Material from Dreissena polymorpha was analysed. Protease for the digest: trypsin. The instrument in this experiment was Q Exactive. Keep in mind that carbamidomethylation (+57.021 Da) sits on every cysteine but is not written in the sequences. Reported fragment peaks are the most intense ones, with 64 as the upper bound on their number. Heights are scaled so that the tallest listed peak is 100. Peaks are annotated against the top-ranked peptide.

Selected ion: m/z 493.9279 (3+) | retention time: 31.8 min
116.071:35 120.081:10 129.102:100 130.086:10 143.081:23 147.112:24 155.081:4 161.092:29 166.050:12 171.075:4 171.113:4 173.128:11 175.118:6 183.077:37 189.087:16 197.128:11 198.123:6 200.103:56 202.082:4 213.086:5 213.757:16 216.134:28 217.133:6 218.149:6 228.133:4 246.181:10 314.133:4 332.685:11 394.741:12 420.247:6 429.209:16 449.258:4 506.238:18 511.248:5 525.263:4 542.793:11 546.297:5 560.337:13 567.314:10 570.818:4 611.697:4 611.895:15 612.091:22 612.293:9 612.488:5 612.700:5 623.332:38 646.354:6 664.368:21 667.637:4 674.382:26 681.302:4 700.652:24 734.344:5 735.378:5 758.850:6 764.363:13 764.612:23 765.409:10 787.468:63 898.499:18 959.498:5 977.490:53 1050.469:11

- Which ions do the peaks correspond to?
  129.102 [y1-H2O], 977.490 [y9], 161.092 [a2], 147.112 [y1], 664.368 [y6], 189.087 [b2], 332.685 [y6++], 120.081 [imm(F)], 765.409 [y7], 130.086 [y1-NH3], 567.314 [y5], 420.247 [y4], 218.149 [y2], 646.354 [y12++], 314.133 [int. PDT], 171.075 [b2-H2O]

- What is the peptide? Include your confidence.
  STVSKPDTPFTTAK
Confidence: 99%

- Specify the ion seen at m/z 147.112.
  The peak at m/z 147.112 comes from y1, that is, the last residue (K), charge 1+.